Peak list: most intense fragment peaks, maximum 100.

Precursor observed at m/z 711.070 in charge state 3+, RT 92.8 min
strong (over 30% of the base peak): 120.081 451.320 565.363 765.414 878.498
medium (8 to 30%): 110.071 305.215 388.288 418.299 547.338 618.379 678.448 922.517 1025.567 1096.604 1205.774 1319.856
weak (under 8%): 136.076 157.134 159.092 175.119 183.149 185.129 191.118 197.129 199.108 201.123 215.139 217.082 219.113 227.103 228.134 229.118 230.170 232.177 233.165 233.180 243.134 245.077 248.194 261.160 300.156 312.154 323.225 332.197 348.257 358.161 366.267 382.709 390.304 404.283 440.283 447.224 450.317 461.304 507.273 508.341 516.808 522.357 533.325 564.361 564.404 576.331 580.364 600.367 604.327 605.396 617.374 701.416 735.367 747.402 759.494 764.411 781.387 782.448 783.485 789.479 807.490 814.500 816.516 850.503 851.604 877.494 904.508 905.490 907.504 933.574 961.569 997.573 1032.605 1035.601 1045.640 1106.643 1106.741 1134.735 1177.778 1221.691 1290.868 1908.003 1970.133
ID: [TMTpro]-LEAM[Oxidation]LFAIDEINK[TMTpro] (99%)
PTMs: a TMTpro tag on the N-terminus, oxidation on M4 and a TMTpro tag on K13
Chemical formula: C84[13C]14H161N17[15N]4O28S
Explained intensity: 76%
Bonds covered: 12 of 12
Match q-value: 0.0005
Organism: Rattus norvegicus
Neutral mass: 2130.188 Da
Annotation: 765.414 [b(4)]; 878.498 [b(5)]; 120.081 [F immonium]; 565.363 [y(2)]; 451.320 [y(1)]; 618.379 [b(3)]; 1025.567 [b(6)]; 1096.604 [b(7)]; 922.517 [y(5)]; 678.448 [y(3)]; 305.215 [cleaved tag]; 547.338 [b(2)]; 418.299 [b(1)]; 807.490 [y(4)]; 701.416 [b(4)-CH4SO]; 245.077 [DE internal]; 814.500 [b(5)-CH4SO]; 961.569 [b(6)-CH4SO]; 1035.601 [y(6)]; 850.503 [a(5)]; 229.118 [ID internal]; 1032.605 [b(7)-CH4SO]; 157.134 [AI-CO internal]; 358.161 [IDE internal]; 997.573 [a(6)]; 1106.643 [y(7)]; 233.165 [LF-CO internal]; 789.479 [y(4)-H2O]; 219.113 [FA internal]; 300.156 [AID internal]; 390.304 [a(1)]; 201.123 [ID-CO internal]; 261.160 [LF internal]; 228.134 [IN internal]; 904.508 [y(5)-H2O]; 215.139 [EI-CO internal]; 905.490 [y(5)-NH3]; 191.118 [FA-CO internal]; 747.402 [b(4)-H2O]; 243.134 [EI internal]; 600.367 [b(3)-H2O]; 447.224 [FAID internal]; 217.082 [DE-CO internal]; 332.197 [LFA internal]; 185.129 [AI internal]

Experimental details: Material from Rattus norvegicus was analysed. Conditions of this sample: material: hippocampus; time: aged (70 weeks old at start); tmt mix: ethanol gavage and water gavage rats; fraction: 4. Proteins were proteolysed with trypsin. Measurements were performed with Q Exactive HF as the instrument.